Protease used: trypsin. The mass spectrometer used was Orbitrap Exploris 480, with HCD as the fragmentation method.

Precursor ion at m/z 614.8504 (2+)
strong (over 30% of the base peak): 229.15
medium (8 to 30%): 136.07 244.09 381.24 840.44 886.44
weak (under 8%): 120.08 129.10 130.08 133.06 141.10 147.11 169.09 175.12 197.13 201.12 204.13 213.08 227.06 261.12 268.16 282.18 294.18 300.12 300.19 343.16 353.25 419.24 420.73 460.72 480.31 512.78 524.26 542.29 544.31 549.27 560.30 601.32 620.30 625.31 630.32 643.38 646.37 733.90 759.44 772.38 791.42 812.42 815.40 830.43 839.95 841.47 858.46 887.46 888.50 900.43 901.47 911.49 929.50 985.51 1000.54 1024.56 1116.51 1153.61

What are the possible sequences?
VPAIVYGGTAAPL - confident

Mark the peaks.
136.07 (immonium Y), 141.10 (int(PA-CO)), 169.09 (int(PA)), 197.13 (b2), 229.15 (y2), 268.16 (b3), 282.18 (y3-H2O), 300.19 (y3), 353.25 (a4), 381.24 (b4), 480.31 (b5), 544.31 (int(PAIVY)), 643.38 (b6), 830.43 (y9-H2O), 840.44 (b9-H2O), 858.46 (b9), 911.49 (b10-H2O), 929.50 (b10), 1000.54 (b11)